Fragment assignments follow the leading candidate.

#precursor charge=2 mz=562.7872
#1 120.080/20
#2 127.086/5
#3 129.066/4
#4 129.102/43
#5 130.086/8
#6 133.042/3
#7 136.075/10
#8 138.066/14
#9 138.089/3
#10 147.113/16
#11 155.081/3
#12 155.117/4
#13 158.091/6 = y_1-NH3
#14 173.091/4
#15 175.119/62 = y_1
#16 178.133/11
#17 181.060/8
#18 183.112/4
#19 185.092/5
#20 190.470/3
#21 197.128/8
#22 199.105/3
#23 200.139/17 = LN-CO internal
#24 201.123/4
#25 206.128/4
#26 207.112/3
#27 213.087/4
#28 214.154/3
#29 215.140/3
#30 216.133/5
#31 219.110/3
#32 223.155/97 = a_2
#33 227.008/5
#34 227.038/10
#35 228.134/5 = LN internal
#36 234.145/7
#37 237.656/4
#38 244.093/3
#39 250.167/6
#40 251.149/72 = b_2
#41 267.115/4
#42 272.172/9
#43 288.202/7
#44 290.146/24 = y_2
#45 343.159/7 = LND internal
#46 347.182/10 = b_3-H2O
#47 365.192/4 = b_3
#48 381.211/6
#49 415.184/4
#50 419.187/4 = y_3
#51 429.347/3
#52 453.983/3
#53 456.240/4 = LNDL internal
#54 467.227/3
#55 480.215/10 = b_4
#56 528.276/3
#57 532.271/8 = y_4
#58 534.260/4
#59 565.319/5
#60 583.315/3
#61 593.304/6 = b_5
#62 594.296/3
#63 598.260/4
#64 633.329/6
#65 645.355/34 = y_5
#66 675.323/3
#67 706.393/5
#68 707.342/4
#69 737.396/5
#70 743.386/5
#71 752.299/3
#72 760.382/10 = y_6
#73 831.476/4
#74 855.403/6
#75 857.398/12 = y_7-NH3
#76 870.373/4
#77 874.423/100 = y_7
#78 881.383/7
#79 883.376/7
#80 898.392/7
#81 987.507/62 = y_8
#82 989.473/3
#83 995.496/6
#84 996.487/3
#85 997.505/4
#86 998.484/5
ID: HLNDLLEDR - very strong, 99%
Calculated mass: 1123.5622 Da | Precursor mass error: -2.1 ppm | Precursor neutral mass: 1123.560 Da | Order taken from the database: none

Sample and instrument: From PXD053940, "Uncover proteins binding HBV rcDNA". The sample derives from Homo sapiens. Conditions of this sample: strain: HepG2-NTCP-K7; material: cell extract; time: 5 min; extract: streptavidin bead pull-down, urea elution. Digest: trypsin. Instrument = Orbitrap Exploris 480; fragmentation = HCD.